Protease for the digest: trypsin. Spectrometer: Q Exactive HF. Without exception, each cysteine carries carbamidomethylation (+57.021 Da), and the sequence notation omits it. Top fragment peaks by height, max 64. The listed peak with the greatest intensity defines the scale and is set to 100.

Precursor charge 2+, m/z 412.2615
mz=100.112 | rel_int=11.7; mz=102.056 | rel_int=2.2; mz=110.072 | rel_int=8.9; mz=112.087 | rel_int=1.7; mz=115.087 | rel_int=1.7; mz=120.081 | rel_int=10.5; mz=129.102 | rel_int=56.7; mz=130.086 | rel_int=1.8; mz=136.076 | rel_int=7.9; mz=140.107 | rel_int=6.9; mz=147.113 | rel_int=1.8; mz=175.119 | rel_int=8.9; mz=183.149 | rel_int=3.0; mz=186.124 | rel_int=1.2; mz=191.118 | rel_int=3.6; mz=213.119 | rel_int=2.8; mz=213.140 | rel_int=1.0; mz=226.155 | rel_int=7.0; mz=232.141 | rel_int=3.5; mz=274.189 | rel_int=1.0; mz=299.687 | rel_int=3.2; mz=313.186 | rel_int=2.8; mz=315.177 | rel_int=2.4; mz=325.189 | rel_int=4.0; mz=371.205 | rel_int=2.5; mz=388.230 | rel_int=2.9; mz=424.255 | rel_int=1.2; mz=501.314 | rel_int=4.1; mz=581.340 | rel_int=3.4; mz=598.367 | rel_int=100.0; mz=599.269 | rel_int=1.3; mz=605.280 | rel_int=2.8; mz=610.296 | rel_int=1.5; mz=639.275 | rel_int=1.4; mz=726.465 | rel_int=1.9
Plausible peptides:
- PKPINVR (confident, 99%)
Molecular formula: C37H66N12O9
Theoretical neutral mass: 822.5076 Da
Error: +1.1 ppm
Explained intensity: 51%
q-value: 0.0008
Order taken from the database: none
Assigned peaks: y1 175.119 | y2 274.189 | y3 388.230 | y4 501.314 | y5 598.367 | y5(2+) 299.687 | y6 726.465 | b2 226.155 | y3-NH3 371.205 | y5-NH3 581.340 | internal PIN 325.189 | internal PINV 424.255 | imm. R-NH3 112.087